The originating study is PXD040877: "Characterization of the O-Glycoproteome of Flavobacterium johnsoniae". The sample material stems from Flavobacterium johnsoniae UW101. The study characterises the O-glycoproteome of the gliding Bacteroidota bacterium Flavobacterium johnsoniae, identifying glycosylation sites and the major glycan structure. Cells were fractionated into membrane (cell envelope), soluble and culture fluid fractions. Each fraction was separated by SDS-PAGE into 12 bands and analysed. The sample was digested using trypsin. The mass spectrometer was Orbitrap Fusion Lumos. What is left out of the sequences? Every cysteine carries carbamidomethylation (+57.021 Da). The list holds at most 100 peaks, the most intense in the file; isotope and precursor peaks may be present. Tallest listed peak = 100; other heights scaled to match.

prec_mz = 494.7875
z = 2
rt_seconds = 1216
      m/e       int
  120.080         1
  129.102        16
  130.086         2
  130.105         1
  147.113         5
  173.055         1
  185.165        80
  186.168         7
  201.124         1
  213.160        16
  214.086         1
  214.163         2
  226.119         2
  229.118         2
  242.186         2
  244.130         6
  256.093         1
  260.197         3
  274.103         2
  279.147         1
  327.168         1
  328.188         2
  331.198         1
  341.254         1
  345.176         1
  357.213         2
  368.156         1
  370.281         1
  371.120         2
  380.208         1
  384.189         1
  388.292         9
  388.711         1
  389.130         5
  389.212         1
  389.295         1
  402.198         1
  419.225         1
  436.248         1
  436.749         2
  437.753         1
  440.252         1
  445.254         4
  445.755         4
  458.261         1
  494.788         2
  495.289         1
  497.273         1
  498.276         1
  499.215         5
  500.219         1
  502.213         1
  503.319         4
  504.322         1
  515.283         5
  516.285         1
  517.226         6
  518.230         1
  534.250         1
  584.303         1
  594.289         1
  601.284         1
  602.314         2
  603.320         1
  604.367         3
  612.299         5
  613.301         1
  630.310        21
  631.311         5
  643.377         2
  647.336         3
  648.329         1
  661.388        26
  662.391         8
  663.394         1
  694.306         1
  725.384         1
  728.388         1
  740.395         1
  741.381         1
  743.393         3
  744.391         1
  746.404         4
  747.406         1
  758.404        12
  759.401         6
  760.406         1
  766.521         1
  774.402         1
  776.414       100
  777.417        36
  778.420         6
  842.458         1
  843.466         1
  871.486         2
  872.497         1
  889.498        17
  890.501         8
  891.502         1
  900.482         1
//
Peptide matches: {"VIDGTN(+0.98)KIK": "99%"}
Mods: deamidation on N6
Molecular formula: C43H77N11O15
Share of listed intensity explained: 81%
Bonds covered: 8 of 8
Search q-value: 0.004
Order not shown by the fragments: none
Ions assigned:
  147.113 y1
  260.197 y2
  388.292 y3
  503.319 y4
  604.367 y5
  661.388 y6
  331.198 y6(2+)
  776.414 y7
  388.711 y7(2+)
  889.498 y8
  445.254 y8(2+)
  213.160 b2
  328.188 b3
  601.284 b6
  842.458 b8
  129.102 y1-H2O
  130.086 y1-NH3
  242.186 y2-H2O
  370.281 y3-H2O
  643.377 y6-H2O
  758.404 y7-H2O
  871.486 y8-H2O
  436.248 y8-H2O(2+)
  185.165 a2
  494.788 parent(2+)
  173.055 int(DG)
  201.124 int(ID-CO)
  229.118 int(ID)
  244.130 int(N(+0.98)K)
  256.093 int(DGT-H2O)
  274.103 int(DGT)
  327.168 int(TN(+0.98)K-H2O)
  345.176 int(TN(+0.98)K)
  357.213 int(N(+0.98)KI)
  389.130 int(DGTN(+0.98))
  402.198 int(GTN(+0.98)K)
  458.261 int(TN(+0.98)KI)
  130.105 y1-H2O iso1
  186.168 a2 iso1
  214.163 b2 iso1
  445.755 y8(2+) iso1
  495.289 parent(2+) iso1
  504.322 y4 iso1
  662.391 y6 iso1
  663.394 y6 iso2
  759.401 y7-H2O iso1
  760.406 y7-H2O iso2
  777.417 y7 iso1
  778.420 y7 iso2
  843.466 b8 iso1
  872.497 y8-H2O iso1
  890.501 y8 iso1
  891.502 y8 iso2